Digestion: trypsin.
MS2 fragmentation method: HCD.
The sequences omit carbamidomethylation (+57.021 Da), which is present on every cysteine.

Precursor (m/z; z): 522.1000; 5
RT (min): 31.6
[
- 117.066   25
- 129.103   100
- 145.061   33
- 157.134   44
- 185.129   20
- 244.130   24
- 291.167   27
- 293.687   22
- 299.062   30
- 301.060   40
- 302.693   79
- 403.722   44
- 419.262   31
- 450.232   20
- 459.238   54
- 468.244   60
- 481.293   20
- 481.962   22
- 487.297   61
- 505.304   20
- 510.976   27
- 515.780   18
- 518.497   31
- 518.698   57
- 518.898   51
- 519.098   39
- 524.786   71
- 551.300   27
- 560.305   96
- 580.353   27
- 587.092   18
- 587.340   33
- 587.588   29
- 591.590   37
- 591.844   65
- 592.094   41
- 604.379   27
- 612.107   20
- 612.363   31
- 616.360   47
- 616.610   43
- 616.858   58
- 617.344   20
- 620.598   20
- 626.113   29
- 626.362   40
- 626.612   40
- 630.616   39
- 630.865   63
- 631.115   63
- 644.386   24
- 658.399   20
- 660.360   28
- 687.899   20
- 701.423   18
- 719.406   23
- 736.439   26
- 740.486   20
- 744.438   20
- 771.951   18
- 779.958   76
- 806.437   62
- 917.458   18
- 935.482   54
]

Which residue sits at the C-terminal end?
Lysine (K).

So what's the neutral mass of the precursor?
Neutral mass = 5 × (m/z − 1.00728) = 2605.464 Da.

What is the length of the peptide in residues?
Residues: 24.

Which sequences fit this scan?
SGVIRVKQYKQSLAIESDGKKGSK
Posterior probability: 0.99
Other possibilities: none in contention

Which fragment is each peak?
[(129.103, "y1-H2O"), (560.305, "y11^2+"), (302.693, "y6^2+"), (779.958, "b14^2+"), (524.786, "y10^2+"), (806.437, "y8"), (468.244, "y9^2+"), (518.698, "parent-NH3^5+"), (935.482, "y9"), (459.238, "y9-H2O^2+"), (518.898, "parent-NH3^5+ iso1"), (403.722, "y8^2+"), (157.134, "internal LA-CO"), (519.098, "parent-NH3^5+ iso2"), (145.061, "b2"), (518.497, "parent-H2O^5+"), (419.262, "y4"), (660.360, "y13^2+"), (291.167, "y3"), (604.379, "y6"), (580.353, "b10^2+"), (551.300, "y11-H2O^2+"), (117.066, "a2"), (244.130, "b3"), (644.386, "b11^2+"), (719.406, "y7"), (293.687, "y6-H2O^2+"), (740.486, "b7"), (687.899, "b12^2+"), (744.438, "b13^2+"), (185.129, "internal LA"), (515.780, "y10-H2O^2+")]

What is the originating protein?
Phosphatidylcholine transfer protein (PCTP, Q9UKL6), residues 147 to 170.